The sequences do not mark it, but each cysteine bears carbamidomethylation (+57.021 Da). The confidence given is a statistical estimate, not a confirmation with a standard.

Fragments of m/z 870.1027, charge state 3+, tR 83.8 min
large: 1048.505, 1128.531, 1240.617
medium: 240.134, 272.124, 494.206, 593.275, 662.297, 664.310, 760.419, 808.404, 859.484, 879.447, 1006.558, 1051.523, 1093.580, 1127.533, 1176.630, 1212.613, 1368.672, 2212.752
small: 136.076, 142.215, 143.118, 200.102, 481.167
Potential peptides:
- DGVLLRDDENLQM(ox)SFVDNVATLK 90%
Elemental formula: C111H182N30O40S
Theoretical neutral mass: 2607.2850 Da
Error: +0.5 ppm
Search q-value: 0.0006
From protein: Titin (Ttn, A2ASS6)
Position in protein: 7099-7121
Neutral mass: 2607.286 Da
Order taken from the database: D1-V3, L4-N10, D17-K23
Peak identities: {"272.12": "b3", "760.42": "y7", "859.48": "y8", "1006.56": "y9", "1093.58": "y10", "1127.53": "b10", "1128.53": "b10 isotope", "1176.63": "y11-CH4SO", "1212.61": "a11", "1240.62": "b11", "1368.67": "b12"}

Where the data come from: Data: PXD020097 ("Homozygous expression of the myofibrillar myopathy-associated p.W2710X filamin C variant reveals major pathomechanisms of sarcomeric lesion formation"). Sample: Mus musculus. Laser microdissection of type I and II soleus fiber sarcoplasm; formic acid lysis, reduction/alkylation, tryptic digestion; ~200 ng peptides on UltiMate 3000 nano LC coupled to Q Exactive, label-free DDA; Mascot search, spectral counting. Conditions of this sample: material: soleus muscle fiber sarcoplasm, laser-microdissected; extract: tryptic digest. Proteolytic enzyme: trypsin. Note that the instrument was Q Exactive.